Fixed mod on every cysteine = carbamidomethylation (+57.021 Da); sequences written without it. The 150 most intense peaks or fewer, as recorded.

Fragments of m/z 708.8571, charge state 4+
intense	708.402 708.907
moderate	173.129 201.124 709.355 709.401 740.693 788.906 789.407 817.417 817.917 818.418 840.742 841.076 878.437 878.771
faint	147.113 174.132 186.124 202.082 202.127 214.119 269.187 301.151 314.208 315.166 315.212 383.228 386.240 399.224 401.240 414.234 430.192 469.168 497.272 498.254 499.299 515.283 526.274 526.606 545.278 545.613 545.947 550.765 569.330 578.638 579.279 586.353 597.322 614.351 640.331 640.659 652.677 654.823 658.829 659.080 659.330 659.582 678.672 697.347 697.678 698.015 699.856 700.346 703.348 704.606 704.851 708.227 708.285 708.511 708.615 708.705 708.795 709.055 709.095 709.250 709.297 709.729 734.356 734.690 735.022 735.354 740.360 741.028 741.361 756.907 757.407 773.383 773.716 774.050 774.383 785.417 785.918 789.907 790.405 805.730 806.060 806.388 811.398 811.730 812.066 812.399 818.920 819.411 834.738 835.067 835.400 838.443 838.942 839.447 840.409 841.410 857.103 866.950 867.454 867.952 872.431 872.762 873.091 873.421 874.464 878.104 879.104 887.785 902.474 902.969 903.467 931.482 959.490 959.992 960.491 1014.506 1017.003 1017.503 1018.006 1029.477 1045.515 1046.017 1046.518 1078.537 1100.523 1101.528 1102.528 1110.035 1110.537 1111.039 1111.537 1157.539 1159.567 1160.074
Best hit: SLLSNVEGDNAVPM[+15.9949]QHNNRPTQPLKG
Confidence: 90%
Matched intensity: 55% | From protein: Carbonic anhydrase 1 (CA1, P00915) | Taxon: Homo sapiens | Observed mass: 2831.399 Da | Stretches of unproven order: S1-L2, P13-G26
Peaks accounted for:
817.917 y14²⁺ 13C
817.417 y14²⁺
840.742 y23³⁺ 13C
201.124 b2
878.437 y24³⁺ 13C
173.129 a2
841.076 y23³⁺ 13C2
740.693 y20³⁺ 13C
818.418 y14²⁺ 13C2
878.771 y24³⁺ 13C2
1110.537 y20²⁺ 13C
741.028 y20³⁺ 13C2
773.716 y21³⁺ 13C
840.409 y23³⁺
1046.017 y19²⁺ 13C
740.360 y20³⁺
878.104 y24³⁺
314.208 b3
545.613 y14³⁺ 13C
697.678 y19³⁺ 13C
811.730 y22³⁺ 13C
774.050 y21³⁺ 13C2
1111.039 y20²⁺ 13C2
545.278 y14³⁺
1046.518 y19²⁺ 13C2
1110.035 y20²⁺
1045.515 y19²⁺
812.066 y22³⁺ 13C2
773.383 y21³⁺
866.950 y15²⁺
879.104 y24³⁺ 13C3
841.410 y23³⁺ 13C3
785.417 y14-CH4SO²⁺
811.398 y22³⁺
867.454 y15²⁺ 13C
698.015 y19³⁺ 13C2
697.347 y19³⁺
785.918 y14-CH4SO²⁺ 13C
1100.523 b11
614.351 b6
545.947 y14³⁺ 13C2
741.361 y20³⁺ 13C3
597.322 b6-NH3
867.952 y15²⁺ 13C2
301.151 int SNV
1101.528 b11 13C
959.992 y17²⁺ 13C
960.491 y17²⁺ 13C2
202.127 b2 13C
818.920 y14²⁺ 13C3
186.124 y2-H2O
1160.074 y21²⁺ 13C
812.399 y22³⁺ 13C3
658.829 y24⁴⁺
1111.537 y20²⁺ 13C3
401.240 b4
414.234 int LSNV
1159.567 y21²⁺
315.166 int LSN
430.192 int SNVE
902.969 y16²⁺ 13C
383.228 b4-H2O
498.254 b5-NH3
315.212 b3 13C
902.474 y16²⁺
497.272 b5-H2O
1017.003 y18²⁺
704.851 precursor-NH3⁴⁺ 13C
959.490 y17²⁺
1029.477 b10
174.132 a2 13C
774.383 y21³⁺ 13C3
704.606 precursor-NH3⁴⁺
903.467 y16²⁺ 13C2
515.283 b5
586.353 a6
1102.528 b11 13C2

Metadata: Species sampled: Homo sapiens. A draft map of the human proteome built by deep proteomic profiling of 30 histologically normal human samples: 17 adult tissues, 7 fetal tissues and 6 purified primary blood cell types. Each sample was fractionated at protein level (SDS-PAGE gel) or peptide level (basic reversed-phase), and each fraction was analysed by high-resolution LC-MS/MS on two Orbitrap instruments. Sample details: clinical group: histologically normal; time: adult; material: heart; extract: SDS-PAGE gel protein fractionation; method: gel fractionation, LTQ Orbitrap Velos; fraction: 16. Fragmentation: HCD.